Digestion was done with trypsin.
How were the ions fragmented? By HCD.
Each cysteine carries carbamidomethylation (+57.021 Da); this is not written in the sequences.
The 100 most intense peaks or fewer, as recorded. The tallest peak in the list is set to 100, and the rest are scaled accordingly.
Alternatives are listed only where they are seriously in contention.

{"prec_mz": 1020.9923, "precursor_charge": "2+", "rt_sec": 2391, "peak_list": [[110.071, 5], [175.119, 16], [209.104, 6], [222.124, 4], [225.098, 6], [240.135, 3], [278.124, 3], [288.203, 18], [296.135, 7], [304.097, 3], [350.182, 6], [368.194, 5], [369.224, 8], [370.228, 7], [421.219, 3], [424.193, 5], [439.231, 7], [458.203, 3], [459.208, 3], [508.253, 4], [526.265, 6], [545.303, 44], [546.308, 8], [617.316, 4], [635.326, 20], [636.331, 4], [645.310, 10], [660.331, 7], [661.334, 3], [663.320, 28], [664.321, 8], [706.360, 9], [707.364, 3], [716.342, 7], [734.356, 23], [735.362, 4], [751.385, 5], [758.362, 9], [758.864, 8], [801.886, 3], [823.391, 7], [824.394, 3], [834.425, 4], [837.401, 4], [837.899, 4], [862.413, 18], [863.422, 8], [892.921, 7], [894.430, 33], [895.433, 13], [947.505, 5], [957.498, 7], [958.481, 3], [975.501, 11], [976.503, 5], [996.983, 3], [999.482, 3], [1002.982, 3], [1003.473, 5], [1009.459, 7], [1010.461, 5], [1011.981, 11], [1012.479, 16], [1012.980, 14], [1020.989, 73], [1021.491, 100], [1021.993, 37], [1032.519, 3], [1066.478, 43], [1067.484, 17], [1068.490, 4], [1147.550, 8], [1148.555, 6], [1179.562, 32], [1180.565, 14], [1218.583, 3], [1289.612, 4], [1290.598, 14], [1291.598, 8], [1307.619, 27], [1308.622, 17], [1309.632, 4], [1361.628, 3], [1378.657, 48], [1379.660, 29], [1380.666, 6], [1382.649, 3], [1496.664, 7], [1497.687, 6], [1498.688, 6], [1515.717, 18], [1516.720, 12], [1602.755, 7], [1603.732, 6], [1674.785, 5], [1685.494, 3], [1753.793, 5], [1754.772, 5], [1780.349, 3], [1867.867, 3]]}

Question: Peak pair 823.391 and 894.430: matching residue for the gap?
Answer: Delta = 71.039; match: alanine (A) (residue mass 71.037).

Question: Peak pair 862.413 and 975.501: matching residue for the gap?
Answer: Here the gap is 113.088, a match for leucine or isoleucine (L/I) with its residue mass of 113.084.

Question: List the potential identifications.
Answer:
- [-17.0265]-QKQASHAQLGDAYDQEIR - very strong

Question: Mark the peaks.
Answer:
* 175.119 = y1
* 288.203 = y2
* 545.303 = y4
* 660.331 = y5
* 823.391 = y6
* 894.430 = y7
* 1009.459 = y8
* 1066.478 = y9
* 1179.562 = y10
* 1307.619 = y11
* 1378.657 = y12
* 1515.717 = y13
* 758.362 = y13^2+
* 1602.755 = y14
* 801.886 = y14^2+
* 837.401 = y15^2+
* 240.135 = b2
* 368.194 = b3
* 439.231 = b4
* 526.265 = b5
* 663.320 = b6
* 734.356 = b7
* 862.413 = b8
* 975.501 = b9
* 1032.519 = b10
* 1147.550 = b11
* 1218.583 = b12
* 1496.664 = b14
* 1289.612 = y11-H2O
* 1290.598 = y11-NH3
* 1361.628 = y12-NH3
* 1498.688 = y13-NH3
* 892.921 = y16-NH3^2+
* 222.124 = b2-H2O
* 350.182 = b3-H2O
* 421.219 = b4-H2O
* 508.253 = b5-H2O
* 645.310 = b6-H2O
* 716.342 = b7-H2O
* 957.498 = b9-H2O
* 958.481 = b9-NH3
* 635.326 = a6
* 706.360 = a7
* 834.425 = a8
* 947.505 = a9
* 1011.981 = parent-H2O^2+
* 1012.479 = parent-NH3^2+
* 1020.989 = parent^2+
* 209.104 = internal-HA
* 225.098 = internal-SH
* 278.124 = internal-ASH-H2O
* 296.135 = internal-ASH
* 424.193 = internal-QASH
* 110.071 = imm H
* 546.308 = y4 13C
* 636.331 = a6 13C
* 661.334 = y5 13C
* 664.321 = b6 13C
* 707.364 = a7 13C
* 735.362 = b7 13C
* 758.864 = y13^2+ 13C
* 824.394 = y6 13C
* 837.899 = y15^2+ 13C
* 863.422 = b8 13C
* 895.433 = y7 13C
* 976.503 = b9 13C
* 1010.461 = y8 13C
* 1012.980 = parent-NH3^2+ 13C
* 1021.491 = parent^2+ 13C
* 1021.993 = parent^2+ 13C2
* 1067.484 = y9 13C
* 1068.490 = y9 13C2
* 1148.555 = b11 13C
* 1180.565 = y10 13C
* 1291.598 = y11-NH3 13C
* 1308.622 = y11 13C
* 1309.632 = y11 13C2
* 1379.660 = y12 13C
* 1380.666 = y12 13C2
* 1516.720 = y13 13C

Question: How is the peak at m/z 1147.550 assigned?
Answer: Assignment for m/z 1147.550: b11, i.e. the first 11 residues (QKQASHAQLGD), charge 1+.

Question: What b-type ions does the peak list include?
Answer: b2, b3, b4, b5, b6, b7, b8, b9, b10, b11, b12 and b14.

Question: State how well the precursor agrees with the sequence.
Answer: Error in ppm: +1.9 (calculated m/z 1020.9903).